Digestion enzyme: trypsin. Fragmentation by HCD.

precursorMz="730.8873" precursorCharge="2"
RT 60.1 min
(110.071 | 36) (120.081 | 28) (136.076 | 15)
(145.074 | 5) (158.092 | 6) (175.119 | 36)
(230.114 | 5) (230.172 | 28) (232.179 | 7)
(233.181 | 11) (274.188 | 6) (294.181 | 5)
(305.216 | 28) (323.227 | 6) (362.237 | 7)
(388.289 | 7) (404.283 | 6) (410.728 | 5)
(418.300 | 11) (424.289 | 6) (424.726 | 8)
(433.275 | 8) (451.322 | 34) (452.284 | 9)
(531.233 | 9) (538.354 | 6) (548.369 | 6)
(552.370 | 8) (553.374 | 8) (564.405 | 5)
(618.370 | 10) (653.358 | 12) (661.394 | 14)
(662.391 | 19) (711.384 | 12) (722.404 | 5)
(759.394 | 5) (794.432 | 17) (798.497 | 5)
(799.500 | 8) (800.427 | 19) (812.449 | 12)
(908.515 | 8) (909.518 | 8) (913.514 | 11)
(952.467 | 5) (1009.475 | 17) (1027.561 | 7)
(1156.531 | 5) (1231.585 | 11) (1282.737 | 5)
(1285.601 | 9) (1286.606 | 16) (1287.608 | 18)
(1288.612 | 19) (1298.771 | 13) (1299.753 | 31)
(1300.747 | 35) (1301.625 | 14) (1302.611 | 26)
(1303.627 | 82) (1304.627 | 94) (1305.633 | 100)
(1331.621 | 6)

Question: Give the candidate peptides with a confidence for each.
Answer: (tmtpro)-FGGSFLNC(cam)VR
Confidence in the match: 0.99

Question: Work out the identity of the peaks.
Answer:
mz,ion
120.081,immonium F
158.092,y1-NH3
175.119,y1
274.188,y2
305.216,whole tag
424.289,a1
452.284,b1
531.233,y4-NH3
653.358,b4
800.427,b5
913.514,b6
952.467,y8
1027.561,b7

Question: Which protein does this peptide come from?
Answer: Queuosine 5'-phosphate N-glycosylase/hydrolase (QNG1, Q5T6V5), residues 163 to 172.

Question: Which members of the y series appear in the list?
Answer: y1, y2 and y8.

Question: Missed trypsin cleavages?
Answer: None.

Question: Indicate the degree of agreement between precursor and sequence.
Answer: Computed m/z 730.8856, giving +2.3 ppm error.